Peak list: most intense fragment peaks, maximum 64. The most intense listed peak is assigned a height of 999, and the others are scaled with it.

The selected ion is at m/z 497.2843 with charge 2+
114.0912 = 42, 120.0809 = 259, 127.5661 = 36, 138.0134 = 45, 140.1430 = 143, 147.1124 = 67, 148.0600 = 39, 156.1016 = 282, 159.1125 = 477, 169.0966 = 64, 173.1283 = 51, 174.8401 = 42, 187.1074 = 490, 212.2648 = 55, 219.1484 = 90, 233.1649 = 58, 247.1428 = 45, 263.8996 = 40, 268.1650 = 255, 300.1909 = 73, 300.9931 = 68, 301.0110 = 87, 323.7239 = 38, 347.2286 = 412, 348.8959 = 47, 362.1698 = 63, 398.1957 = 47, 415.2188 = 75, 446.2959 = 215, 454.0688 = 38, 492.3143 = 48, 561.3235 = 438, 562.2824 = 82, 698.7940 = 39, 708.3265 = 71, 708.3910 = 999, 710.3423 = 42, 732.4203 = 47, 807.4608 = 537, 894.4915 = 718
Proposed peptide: VSVFDVK[Lactyl]K
Probability correct: 0.70
Alternatives: VSVFDVKK[Lactyl] (prob. 0.20)
Neutral mass: 992.554 Da
Matched peaks (top candidate): 120.08 -> imm(F), 147.11 -> y1, 159.11 -> a2, 169.10 -> b2-H2O, 187.11 -> b2, 219.15 -> internal VF-CO, 247.14 -> internal VF, 268.17 -> b3-H2O, 300.19 -> internal VK[Lactyl], 347.23 -> y2, 362.17 -> internal VFD, 415.22 -> internal DVK[Lactyl], 446.30 -> y3, 561.32 -> y4, 562.28 -> internal FDVK[Lactyl], 708.39 -> y5, 807.46 -> y6, 894.49 -> y7

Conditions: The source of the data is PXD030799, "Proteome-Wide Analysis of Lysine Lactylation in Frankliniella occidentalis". Species of origin: Frankliniella sp. BIOUG14947-G11. Recorded for this sample: material: whole insect; extract: anti-lactyllysine immunoaffinity enrichment. Peptides were produced with trypsin as the protease. Instrument: Q Exactive HF; fragmentation: HCD.